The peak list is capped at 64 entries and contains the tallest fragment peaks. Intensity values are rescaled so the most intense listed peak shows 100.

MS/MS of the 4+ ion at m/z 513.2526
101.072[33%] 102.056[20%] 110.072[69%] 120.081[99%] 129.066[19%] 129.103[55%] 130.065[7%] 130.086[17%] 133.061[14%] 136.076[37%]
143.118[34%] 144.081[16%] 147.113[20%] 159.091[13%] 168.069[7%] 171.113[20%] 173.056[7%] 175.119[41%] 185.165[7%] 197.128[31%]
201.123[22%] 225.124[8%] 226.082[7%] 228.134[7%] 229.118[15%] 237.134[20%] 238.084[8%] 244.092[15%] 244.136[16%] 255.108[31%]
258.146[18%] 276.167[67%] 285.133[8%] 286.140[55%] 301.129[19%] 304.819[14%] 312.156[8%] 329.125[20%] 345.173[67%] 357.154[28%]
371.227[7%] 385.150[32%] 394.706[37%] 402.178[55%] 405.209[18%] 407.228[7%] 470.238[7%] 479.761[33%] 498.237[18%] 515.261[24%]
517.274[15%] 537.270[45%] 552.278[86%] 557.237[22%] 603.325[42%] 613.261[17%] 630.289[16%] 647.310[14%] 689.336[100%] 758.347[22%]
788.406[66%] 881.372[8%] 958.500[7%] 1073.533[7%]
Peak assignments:
* 175.119 = y1 +R
* 276.167 = y2 +T
* 405.209 = y3 +E
* 552.278 = y4 +F
* 689.336 = y5 +H
* 345.173 = y5 2+
* 788.406 = y6 +V
* 394.706 = y6 2+
* 479.761 = y8 2+ +GI
* 1073.533 = y9 +D
* 537.270 = y9 2+
* 143.118 = int GI-CO
* 171.113 = int GI
* 173.056 = int DG
* 201.123 = int ID-CO
* 229.118 = int ID
* 237.134 = int VH
* 244.092 = int DQ
* 285.133 = int HF
* 286.140 = int IDG
* 101.072 = immonium Q
* 102.056 = immonium E
* 110.072 = immonium H
* 120.081 = immonium F
Proposed peptide: [Acetyl]-M[Oxidation]NGFIDQIDGIVHFETR (confidence 90%)
Molecular formula: C90H136N24O29S
Matched intensity: 57%
Bonds covered: 8 of 16
Source protein: COP9 signalosome complex subunit 4 (COPS4, Q9BT78)
Location: 348-364
Protein's organism: Homo sapiens
Measured neutral mass: 2048.981 Da

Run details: The sample was obtained from Homo sapiens. Proteolysis: trypsin. Fragment ions were generated by HCD.